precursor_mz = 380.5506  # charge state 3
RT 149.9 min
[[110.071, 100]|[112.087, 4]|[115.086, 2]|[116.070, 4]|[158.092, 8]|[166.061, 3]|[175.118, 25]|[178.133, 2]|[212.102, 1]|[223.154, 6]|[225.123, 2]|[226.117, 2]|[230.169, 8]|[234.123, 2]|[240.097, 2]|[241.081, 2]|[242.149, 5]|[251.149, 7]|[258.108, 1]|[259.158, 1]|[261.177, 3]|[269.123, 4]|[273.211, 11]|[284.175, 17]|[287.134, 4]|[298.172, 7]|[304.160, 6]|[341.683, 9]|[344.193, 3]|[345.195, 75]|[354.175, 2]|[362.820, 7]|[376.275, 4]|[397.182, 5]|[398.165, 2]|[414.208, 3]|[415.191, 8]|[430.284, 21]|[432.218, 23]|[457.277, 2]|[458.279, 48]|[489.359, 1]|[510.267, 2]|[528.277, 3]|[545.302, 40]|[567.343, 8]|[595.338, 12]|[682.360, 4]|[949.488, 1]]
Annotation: 175.118 y1 +R, 304.160 y2 +E, 432.218 y3 +Q, 545.302 y4 +L, 682.360 y5 +H, 341.683 y5^2, 345.195 b1 +(+229.16)-D, 458.279 b2 +L, 595.338 b3 +H, 298.172 b3^2, 158.092 y1-17, 287.134 y2-17, 414.208 y3-18, 415.191 y3-17, 528.277 y4-17, 430.284 a2, 567.343 a3, 223.154 int LH-28, 240.097 int QE-18, 242.149 int LQ, 251.149 int LH, 258.108 int QE, 110.071 imm H, 112.087 imm R-17, 230.169 whole tag
Possible sequences:
1. (+229.16)-DLHLQER: highly likely
Formula: C46[13C]4H83N14[15N]O15
Calculated mass: 1138.6298 Da
Error: +0.2 ppm
Intensity explained: 84%
Bonds covered: 6 of 6
Neutral mass: 1138.630 Da
Stretches of unproven order: none

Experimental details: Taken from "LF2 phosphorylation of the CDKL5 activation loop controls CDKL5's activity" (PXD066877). The sample was obtained from Chlamydomonas reinhardtii. Recorded for this sample: method: TMT 6-plex, Q Exactive Plus. The digestion used trypsin. Fragmentation method: HCD.